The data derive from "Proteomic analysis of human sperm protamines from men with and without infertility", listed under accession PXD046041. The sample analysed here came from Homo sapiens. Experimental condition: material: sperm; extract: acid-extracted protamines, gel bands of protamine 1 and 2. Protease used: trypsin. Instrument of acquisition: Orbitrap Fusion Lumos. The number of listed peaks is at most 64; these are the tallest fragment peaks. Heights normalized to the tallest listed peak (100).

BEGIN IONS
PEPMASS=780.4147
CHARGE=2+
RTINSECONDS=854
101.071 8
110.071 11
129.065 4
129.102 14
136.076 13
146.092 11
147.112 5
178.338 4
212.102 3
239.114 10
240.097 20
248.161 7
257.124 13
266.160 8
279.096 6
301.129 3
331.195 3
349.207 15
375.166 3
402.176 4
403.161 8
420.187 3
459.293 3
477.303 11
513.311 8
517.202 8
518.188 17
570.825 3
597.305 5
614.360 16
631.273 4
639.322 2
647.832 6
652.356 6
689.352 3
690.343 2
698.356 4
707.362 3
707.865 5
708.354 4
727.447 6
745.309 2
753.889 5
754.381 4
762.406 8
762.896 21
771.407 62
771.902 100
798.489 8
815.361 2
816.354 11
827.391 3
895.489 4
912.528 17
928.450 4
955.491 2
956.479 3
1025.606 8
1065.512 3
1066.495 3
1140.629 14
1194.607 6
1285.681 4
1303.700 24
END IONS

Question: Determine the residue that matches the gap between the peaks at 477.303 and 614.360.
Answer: It works out to 137.057, which fits histidine (H) (residue mass 137.059).

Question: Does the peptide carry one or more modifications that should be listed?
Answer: None.

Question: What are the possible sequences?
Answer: QQYDLNALHKTTK
How sure: very strong, 99%

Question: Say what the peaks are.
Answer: 147.112 = y1+ | 248.161 = y2+ | 349.207 = y3+ | 477.303 = y4+ | 614.360 = y5+ | 727.447 = y6+ | 798.489 = y7+ | 912.528 = y8+ | 1025.606 = y9+ | 513.311 = y9++ | 1140.629 = y10+ | 570.825 = y10++ | 1303.700 = y11+ | 652.356 = y11++ | 257.124 = b2+ | 420.187 = b3+ | 707.362 = b12++ | 129.102 = y1-H2O+ | 331.195 = y3-H2O+ | 459.293 = y4-H2O+ | 895.489 = y8-NH3+ | 1285.681 = y11-H2O+ | 707.865 = y12-NH3++ | 239.114 = b2-H2O+ | 240.097 = b2-NH3+ | 402.176 = b3-H2O+ | 403.161 = b3-NH3+ | 517.202 = b4-H2O+ | 518.188 = b4-NH3+ | 631.273 = b5-NH3+ | 745.309 = b6-NH3+ | 815.361 = b7-H2O+ | 816.354 = b7-NH3+ | 928.450 = b8-H2O+ | 1065.512 = b9-H2O+ | 1066.495 = b9-NH3+ | 1194.607 = b10-NH3+ | 597.305 = b10-H2O++ | 647.832 = b11-H2O++ | 698.356 = b12-H2O++ | 101.071 = a1+ | 771.407 = precursor-H2O++ | 771.902 = precursor-NH3++ | 266.160 = int HK | 279.096 = int YD | 110.071 = imm(H) | 136.076 = imm(Y)

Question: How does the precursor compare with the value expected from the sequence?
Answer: Error +2.9 ppm vs. calculated m/z 780.4125.

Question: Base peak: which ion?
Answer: You are looking at precursor-NH3++ at m/z 771.902, which corresponds to the whole peptide after loss of ammonia.

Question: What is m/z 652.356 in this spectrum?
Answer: m/z 652.356 is due to y11++, that is, the last 11 residues (YDLNALHKTTK), charge 2+.